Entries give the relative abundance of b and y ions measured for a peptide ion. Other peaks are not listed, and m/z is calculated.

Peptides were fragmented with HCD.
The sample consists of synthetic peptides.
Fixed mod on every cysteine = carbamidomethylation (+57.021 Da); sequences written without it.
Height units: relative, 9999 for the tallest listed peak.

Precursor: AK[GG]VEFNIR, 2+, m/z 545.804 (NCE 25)
(175.12, 400) [y1]
(288.20, 200) [y2]
(314.18, 2700) [b2]
(402.25, 500) [y3]
(413.25, 1600) [b3]
(510.29, 1800) [y7++]
(542.29, 400) [b4]
(549.31, 1500) [y4]
(678.36, 4199) [y5]
(689.36, 200) [b5]
(777.43, 9999) [y6]
(803.40, 100) [b6]
(916.49, 300) [b7]

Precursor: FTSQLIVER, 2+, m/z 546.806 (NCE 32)
(175.12, 2300) [y1]
(249.12, 1999) [b2]
(304.16, 900) [y2]
(403.23, 2600) [y3]
(516.31, 4399) [y4]
(629.40, 5400) [y5]
(757.46, 2199) [y6]
(844.49, 9999) [y7]
(945.54, 2600) [y8]

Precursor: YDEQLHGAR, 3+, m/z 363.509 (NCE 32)
(175.12, 3300) [y1]
(220.62, 4099) [y4++]
(246.16, 700) [y2]
(277.16, 900) [y5++]
(279.10, 500) [b2]
(303.18, 8197) [y3]
(341.19, 200) [y6++]
(405.71, 400) [y7++]
(440.24, 9999) [y4]
(463.23, 1000) [y8++]
(553.32, 5200) [y5]
(681.38, 1899) [y6]

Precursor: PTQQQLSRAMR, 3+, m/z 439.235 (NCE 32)
(175.12, 1700) [y1]
(199.11, 500) [b2]
(306.16, 100) [y2]
(310.67, 200) [y5++]
(367.21, 300) [y6++]
(377.20, 300) [y3]
(431.24, 600) [y7++]
(495.27, 1500) [y8++]
(533.30, 200) [y4]
(559.30, 4699) [y9++]
(583.28, 100) [b5]
(609.82, 9999) [y10++]

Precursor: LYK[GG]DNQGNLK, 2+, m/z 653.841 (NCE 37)
(147.11, 3999) [y1]
(260.20, 1800) [y2]
(277.15, 600) [b2]
(374.24, 1100) [y3]
(431.26, 3501) [y4]
(438.71, 1800) [b6++]
(515.77, 1700) [y8++]
(519.29, 3401) [b3]
(559.32, 1600) [y5]
(597.30, 1400) [y9++]
(634.32, 800) [b4]
(673.36, 4599) [y6]
(748.36, 3300) [b5]
(788.39, 9999) [y7]
(876.42, 3501) [b6]
(933.44, 1000) [b7]
(1030.53, 5200) [y8]
(1047.49, 700) [b8]
(1193.59, 900) [y9]

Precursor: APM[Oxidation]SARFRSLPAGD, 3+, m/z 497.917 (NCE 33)
(134.04, 9999) [y1]
(169.10, 1492) [b2]
(191.07, 8505) [y2]
(262.10, 299) [y3]
(359.16, 1642) [y4]
(431.72, 149) [y8++]
(467.24, 299) [b8++]
(509.78, 149) [y9++]
(510.76, 746) [b9++]
(545.29, 597) [y10++]
(567.30, 6118) [b10++]
(588.81, 4628) [y11++]
(615.82, 4628) [b11++]
(651.34, 4927) [b12++]
(662.33, 7609) [y12++]
(679.85, 4777) [b13++]
(710.85, 5670) [y13++]